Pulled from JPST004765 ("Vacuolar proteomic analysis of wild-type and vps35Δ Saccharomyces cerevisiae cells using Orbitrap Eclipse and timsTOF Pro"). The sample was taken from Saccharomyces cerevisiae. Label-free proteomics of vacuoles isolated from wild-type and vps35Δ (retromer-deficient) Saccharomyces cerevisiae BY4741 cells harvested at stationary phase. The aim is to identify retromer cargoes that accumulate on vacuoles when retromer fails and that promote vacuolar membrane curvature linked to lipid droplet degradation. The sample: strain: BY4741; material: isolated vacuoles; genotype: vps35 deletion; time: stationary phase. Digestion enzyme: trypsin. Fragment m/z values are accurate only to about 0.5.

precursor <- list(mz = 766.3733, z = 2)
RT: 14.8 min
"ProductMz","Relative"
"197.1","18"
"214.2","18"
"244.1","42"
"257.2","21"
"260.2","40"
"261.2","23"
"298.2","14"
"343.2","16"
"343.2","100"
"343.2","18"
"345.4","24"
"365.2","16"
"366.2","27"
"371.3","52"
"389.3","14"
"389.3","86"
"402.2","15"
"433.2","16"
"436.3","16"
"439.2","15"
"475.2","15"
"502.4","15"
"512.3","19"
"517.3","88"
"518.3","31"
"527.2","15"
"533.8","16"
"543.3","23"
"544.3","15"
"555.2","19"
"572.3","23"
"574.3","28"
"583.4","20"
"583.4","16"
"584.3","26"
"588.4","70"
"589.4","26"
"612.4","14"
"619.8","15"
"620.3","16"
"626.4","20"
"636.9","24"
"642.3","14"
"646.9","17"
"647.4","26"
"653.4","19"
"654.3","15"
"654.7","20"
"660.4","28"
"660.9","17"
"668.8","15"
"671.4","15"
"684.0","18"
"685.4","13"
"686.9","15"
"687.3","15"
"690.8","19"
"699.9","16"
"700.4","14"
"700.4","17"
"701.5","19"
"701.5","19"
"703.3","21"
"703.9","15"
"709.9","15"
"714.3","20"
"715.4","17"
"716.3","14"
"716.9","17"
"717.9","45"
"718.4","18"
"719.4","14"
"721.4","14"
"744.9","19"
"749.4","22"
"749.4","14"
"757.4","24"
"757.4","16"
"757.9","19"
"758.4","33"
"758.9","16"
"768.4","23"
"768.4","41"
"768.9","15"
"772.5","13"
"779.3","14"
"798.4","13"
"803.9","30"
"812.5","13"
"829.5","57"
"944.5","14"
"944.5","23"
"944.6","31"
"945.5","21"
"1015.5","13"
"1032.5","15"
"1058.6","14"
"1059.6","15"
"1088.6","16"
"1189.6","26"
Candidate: VNEMNDQLAQELK - 99%
Theoretical neutral mass: 1530.7348 Da
Precursor error: -1.8 ppm
Share of listed intensity explained: 35%
Bonds covered: 11 of 12
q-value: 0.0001
Source protein: Kinetochore-associated protein NNF1 (NNF1, P47149)
Measured neutral mass: 1530.732 Da
Order not shown by the fragments: L12-K13
Identified fragments: 197.1 b2-NH3+, 214.2 b2+, 260.2 y2+, 343.2 b3+, 371.3 y3-H2O+, 389.3 y3+, 517.3 y4+, 518.3 y4+ iso1, 588.4 y5+, 589.4 y5+ iso1, 701.5 y6+, 703.3 b6+, 716.9 y12++, 757.4 prec-H2O++, 812.5 y7-NH3+, 829.5 y7+, 944.6 y8+, 945.5 y8+ iso1, 1015.5 b9+, 1058.6 y9+, 1189.6 y10+